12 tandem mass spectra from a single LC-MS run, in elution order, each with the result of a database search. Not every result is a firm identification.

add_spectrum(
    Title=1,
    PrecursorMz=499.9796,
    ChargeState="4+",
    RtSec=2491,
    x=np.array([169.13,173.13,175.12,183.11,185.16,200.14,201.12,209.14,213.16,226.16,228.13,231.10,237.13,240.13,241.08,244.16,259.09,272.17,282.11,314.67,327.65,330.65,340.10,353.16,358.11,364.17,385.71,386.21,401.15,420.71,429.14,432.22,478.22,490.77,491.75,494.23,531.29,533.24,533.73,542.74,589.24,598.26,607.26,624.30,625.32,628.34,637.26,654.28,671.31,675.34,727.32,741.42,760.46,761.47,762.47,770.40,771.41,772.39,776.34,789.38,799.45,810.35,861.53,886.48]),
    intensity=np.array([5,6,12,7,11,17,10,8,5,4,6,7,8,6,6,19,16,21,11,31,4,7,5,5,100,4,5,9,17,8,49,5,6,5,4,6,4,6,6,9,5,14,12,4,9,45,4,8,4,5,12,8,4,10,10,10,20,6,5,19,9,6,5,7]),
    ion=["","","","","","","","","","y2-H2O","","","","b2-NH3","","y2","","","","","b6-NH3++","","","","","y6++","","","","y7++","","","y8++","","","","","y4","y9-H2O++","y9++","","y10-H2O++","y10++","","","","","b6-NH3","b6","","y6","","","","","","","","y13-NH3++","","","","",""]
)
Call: QKN[Deamidated]GQNLEEDLGHC[Carbamidomethyl]EPK
Certainty: 65%
Alternatives: Q[Deamidated]KNGQNLEEDLGHC[Carbamidomethyl]EPK (prob. 15%); QKNGQN[Deamidated]LEEDLGHC[Carbamidomethyl]EPK (prob. 10%); QKNGQ[Deamidated]NLEEDLGHC[Carbamidomethyl]EPK (prob. 5%)
Precursor neutral mass: 1995.889 Da

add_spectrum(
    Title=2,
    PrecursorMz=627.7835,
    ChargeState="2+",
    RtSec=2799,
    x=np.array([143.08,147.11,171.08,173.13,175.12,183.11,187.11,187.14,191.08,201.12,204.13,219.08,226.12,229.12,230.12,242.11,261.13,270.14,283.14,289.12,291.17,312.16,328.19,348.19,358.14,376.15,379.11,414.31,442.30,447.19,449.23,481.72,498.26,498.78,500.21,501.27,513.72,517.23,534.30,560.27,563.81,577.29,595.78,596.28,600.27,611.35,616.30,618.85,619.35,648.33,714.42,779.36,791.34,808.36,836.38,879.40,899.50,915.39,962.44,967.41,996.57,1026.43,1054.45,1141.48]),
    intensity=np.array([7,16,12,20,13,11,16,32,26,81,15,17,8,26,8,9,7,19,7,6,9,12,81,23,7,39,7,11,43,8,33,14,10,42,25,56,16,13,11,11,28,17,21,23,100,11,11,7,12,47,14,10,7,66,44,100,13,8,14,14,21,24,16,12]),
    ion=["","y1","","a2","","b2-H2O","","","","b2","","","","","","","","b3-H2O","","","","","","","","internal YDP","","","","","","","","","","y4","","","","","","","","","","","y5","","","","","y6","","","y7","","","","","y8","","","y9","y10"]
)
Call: LSSMGYDPQEK
Certainty: 99%
Chemical formula: C53H83N13O20S | Theoretical neutral mass: 1253.5598 Da | Precursor error: -5.9 ppm | Cleavages seen: 8 of 10 | Precursor neutral mass: 1253.552 Da | Specificity: one end was not made by the enzyme

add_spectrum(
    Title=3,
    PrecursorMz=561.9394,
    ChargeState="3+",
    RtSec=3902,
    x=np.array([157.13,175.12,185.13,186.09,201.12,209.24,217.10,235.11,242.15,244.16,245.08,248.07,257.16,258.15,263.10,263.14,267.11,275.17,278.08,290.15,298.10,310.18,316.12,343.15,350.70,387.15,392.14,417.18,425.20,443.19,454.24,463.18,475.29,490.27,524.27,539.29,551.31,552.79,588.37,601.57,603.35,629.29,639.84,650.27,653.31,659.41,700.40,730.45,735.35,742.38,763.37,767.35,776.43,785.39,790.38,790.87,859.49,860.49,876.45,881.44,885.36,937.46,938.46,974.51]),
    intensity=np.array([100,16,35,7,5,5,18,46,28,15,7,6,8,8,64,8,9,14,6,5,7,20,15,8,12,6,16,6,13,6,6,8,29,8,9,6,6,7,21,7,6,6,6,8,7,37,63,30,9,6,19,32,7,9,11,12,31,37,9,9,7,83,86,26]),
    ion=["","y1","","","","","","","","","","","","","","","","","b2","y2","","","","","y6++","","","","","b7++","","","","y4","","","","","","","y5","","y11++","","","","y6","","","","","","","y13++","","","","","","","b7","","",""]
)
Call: NM[Dioxidation]QNVEHVPLSLDR
Certainty: 40%
Precursor neutral mass: 1682.796 Da

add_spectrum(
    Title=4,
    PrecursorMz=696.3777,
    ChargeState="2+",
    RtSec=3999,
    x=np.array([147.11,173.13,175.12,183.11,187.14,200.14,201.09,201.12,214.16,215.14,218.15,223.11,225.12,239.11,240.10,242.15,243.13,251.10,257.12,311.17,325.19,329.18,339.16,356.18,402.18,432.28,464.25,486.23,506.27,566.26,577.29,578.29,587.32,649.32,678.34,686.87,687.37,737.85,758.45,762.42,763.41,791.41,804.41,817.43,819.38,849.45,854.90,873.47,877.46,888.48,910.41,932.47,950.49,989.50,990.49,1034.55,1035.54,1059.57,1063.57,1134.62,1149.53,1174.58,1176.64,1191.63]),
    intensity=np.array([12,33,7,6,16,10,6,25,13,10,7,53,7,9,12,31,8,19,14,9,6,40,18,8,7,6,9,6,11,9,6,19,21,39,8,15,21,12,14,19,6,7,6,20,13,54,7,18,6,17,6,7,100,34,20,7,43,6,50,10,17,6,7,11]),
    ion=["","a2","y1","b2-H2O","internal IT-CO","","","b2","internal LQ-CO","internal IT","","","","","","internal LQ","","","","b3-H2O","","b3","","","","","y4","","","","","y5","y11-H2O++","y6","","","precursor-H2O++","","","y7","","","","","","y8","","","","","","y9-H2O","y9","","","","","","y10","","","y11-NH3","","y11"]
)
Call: SLQITSIANSTTR
Certainty: 99%
Chemical formula: C57H102N18O22 | Theoretical neutral mass: 1390.7416 Da | Precursor error: -0.5 ppm | Cleavages seen: 9 of 12 | Precursor neutral mass: 1390.741 Da | Specificity: one end was not made by the enzyme

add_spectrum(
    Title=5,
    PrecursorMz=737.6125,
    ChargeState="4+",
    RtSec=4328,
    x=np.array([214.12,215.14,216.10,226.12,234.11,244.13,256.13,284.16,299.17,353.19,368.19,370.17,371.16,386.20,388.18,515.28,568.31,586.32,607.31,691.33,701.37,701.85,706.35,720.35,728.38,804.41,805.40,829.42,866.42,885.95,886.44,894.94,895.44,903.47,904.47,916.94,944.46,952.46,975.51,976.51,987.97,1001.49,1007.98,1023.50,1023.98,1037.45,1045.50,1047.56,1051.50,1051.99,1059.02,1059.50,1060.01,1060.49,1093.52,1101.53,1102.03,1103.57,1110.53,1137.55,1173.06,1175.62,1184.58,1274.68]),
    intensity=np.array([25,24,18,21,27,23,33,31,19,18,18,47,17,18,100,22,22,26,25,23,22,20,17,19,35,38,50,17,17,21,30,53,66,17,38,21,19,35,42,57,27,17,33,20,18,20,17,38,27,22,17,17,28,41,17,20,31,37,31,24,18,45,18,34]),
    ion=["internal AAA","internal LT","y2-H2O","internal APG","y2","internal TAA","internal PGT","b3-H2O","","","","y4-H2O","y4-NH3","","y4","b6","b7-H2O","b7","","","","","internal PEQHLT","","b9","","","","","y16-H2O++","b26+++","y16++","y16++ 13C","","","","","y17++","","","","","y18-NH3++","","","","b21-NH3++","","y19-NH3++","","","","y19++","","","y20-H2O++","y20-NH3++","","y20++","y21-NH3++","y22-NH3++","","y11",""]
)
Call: VTTAAAAAATSQDPEQHLTELREPAPGTN
Certainty: 90%
Chemical formula: C123H199N37O47 | Theoretical neutral mass: 2946.4319 Da | Precursor error: -3.7 ppm | Cleavages seen: 10 of 28 | From protein: COP9 signalosome complex subunit 7a (Cops7a, G3GUN6) | Residues: 222-250 | Precursor neutral mass: 2946.421 Da | Specificity: one end was not made by the enzyme

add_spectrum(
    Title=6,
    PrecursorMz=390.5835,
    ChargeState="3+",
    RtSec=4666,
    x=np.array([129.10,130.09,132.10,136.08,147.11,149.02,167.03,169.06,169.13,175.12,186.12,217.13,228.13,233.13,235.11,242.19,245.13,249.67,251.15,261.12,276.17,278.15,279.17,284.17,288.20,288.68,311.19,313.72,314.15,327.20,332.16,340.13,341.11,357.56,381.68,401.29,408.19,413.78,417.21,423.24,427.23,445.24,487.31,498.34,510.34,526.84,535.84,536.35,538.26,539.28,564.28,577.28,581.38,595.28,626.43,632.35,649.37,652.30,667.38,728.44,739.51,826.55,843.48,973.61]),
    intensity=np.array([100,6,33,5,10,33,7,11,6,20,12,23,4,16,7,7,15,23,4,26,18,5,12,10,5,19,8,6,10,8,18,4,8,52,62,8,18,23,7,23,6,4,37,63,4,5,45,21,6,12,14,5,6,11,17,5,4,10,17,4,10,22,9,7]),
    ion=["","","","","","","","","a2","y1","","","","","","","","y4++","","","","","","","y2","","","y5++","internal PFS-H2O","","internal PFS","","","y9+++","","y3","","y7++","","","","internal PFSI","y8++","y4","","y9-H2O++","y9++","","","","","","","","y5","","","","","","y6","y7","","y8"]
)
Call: VPFSIKPLLR
Certainty: 99%
Chemical formula: C57H96N14O12 | Theoretical neutral mass: 1168.7332 Da | Precursor error: -3.9 ppm | Cleavages seen: 9 of 9 | From protein: Mitochondrial import receptor subunit TOM34 (Tomm34, A0A3L7HDR5) | Residues: 81-90 | Precursor neutral mass: 1168.729 Da | Specificity: one end was not made by the enzyme

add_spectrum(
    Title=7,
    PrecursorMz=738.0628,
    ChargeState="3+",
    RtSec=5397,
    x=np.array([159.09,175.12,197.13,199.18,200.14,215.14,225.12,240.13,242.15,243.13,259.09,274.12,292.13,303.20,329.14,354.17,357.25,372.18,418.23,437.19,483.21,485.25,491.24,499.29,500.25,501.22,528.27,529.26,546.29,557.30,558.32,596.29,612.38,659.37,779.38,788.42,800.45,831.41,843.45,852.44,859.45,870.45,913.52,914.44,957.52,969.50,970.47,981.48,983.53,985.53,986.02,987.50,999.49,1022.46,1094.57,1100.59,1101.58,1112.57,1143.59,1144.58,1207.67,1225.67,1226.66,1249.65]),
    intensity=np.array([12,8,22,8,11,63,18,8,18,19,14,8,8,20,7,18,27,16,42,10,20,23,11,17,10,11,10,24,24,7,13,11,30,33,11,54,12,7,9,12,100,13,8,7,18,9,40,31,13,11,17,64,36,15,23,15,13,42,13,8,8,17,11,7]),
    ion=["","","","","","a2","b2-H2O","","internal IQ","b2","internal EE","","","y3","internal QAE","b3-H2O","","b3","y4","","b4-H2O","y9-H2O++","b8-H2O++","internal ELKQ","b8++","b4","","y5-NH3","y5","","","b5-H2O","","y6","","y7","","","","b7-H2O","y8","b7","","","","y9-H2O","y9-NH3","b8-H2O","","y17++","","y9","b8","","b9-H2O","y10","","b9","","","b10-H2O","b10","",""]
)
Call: EIEELKQELIQAEIQN[Deamidated]GVK
Certainty: 99%
Chemical formula: C96H162N24O35 | Theoretical neutral mass: 2211.1634 Da | Precursor error: +1.4 ppm | Cleavages seen: 13 of 18 | Precursor neutral mass: 2211.167 Da

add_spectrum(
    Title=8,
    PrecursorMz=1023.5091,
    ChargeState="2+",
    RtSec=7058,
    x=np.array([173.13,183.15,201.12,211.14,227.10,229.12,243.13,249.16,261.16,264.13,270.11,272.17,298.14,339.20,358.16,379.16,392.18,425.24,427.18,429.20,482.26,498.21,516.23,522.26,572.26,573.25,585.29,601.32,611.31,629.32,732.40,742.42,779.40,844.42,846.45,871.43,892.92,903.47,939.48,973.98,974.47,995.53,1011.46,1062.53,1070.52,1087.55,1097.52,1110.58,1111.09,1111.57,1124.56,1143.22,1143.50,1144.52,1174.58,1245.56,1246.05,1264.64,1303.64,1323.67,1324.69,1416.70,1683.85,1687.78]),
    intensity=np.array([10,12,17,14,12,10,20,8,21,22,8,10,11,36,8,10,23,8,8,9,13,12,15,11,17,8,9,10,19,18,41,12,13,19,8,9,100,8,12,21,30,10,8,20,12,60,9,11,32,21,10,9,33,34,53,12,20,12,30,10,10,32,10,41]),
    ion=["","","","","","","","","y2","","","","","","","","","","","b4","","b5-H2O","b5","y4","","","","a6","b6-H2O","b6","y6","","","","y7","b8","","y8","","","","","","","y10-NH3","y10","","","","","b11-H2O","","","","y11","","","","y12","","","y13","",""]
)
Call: ADLESLLESPSGNPLNFNK picked at isotope +1
Certainty: 99%
Chemical formula: C89H141N23O32 | Theoretical neutral mass: 2044.0113 Da | Cleavages seen: 11 of 18 | Precursor neutral mass: 2045.004 Da (M+1 peak)

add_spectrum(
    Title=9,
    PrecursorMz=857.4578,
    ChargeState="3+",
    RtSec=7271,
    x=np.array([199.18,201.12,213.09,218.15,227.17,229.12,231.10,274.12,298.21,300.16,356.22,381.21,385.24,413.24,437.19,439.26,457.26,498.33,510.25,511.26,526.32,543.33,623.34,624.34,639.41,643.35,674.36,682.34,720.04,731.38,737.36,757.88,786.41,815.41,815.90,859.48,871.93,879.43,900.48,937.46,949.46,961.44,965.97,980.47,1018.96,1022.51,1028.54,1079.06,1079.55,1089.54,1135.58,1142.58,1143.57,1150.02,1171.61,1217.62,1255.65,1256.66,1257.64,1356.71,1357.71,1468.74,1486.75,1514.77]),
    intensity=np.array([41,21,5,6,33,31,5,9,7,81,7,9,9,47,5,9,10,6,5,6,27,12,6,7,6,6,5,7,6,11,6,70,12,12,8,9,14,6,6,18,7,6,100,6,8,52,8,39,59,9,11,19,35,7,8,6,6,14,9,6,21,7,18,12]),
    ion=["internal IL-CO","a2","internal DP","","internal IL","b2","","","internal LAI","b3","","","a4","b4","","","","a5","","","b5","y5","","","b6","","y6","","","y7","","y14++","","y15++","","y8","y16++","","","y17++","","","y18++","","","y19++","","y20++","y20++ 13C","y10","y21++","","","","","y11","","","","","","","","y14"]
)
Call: DLAILLGMLDPAEKDDKGMPVTAR picked at isotope +1
Certainty: 90%
Chemical formula: C111H189N29O36S2 | Theoretical neutral mass: 2568.3291 Da | Cleavages seen: 15 of 23 | Precursor neutral mass: 2569.352 Da (M+1 peak)

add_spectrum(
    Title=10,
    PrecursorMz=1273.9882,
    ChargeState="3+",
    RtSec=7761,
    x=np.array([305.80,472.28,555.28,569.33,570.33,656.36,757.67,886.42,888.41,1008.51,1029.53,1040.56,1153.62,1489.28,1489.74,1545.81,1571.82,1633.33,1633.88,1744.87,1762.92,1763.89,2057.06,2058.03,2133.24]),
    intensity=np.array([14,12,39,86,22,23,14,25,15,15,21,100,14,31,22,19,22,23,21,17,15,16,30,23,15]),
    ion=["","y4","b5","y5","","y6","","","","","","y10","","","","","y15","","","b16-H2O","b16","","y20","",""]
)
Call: QSEPIPPVNTWEIASLPSTTVTSETLPSSLSPPVEK picked at isotope +1
Certainty: 55%
Alternatives: QSEPIPPVN[Deamidated]TWEIASLPSTTVTSETLPSSLSPPVEK (prob. 5%)
Precursor neutral mass: 3818.943 Da (M+1 peak)

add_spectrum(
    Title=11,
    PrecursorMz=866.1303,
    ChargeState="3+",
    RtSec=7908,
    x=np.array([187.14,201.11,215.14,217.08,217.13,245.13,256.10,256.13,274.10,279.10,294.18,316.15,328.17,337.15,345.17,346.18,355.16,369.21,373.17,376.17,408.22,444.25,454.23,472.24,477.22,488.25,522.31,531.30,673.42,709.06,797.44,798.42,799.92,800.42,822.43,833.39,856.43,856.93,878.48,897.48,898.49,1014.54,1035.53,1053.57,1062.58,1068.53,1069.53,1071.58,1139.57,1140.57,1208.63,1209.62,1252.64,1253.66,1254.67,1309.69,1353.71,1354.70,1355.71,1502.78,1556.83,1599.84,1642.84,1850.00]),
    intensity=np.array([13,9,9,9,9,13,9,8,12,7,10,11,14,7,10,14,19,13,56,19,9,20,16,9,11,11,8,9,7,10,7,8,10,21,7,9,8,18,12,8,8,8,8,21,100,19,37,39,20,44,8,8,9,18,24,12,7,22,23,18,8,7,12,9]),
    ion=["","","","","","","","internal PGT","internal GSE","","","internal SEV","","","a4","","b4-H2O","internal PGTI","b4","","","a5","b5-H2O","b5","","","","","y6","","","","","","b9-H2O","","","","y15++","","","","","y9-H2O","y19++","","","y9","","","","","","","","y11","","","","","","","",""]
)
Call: VGSEVPGTIISFVTHPWDVSLVQK picked at isotope +1
Certainty: 90%
Chemical formula: C120H187N29O35 | Theoretical neutral mass: 2594.3744 Da | Cleavages seen: 6 of 23 | Precursor neutral mass: 2595.369 Da (M+1 peak)

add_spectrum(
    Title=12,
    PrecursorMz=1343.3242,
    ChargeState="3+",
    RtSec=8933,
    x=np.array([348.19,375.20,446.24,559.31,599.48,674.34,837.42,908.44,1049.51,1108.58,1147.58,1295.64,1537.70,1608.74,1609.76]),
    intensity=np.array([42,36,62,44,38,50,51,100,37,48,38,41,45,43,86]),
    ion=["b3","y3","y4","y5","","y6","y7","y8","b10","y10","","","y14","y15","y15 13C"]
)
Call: SFIMAADEALESELGLGELAGLTVANEADSLAYDIANNK picked at isotope +2
Certainty: 90%
Chemical formula: C174H277N43O64S | Theoretical neutral mass: 4024.9463 Da | Cleavages seen: 11 of 38 | Precursor neutral mass: 4026.951 Da (M+2 peak)

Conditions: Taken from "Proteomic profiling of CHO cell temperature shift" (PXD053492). Species sampled: Cricetulus griseus. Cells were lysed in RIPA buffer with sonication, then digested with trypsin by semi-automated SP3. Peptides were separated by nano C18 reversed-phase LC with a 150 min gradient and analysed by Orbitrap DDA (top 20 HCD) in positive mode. Sample conditions: strain: CHO-K1 (monoclonal antibody producing); material: cells; medium: SFM-II; treatment: 37 °C (no shift). Enzyme used for proteolysis: trypsin. Instrument: Orbitrap Eclipse, HCD.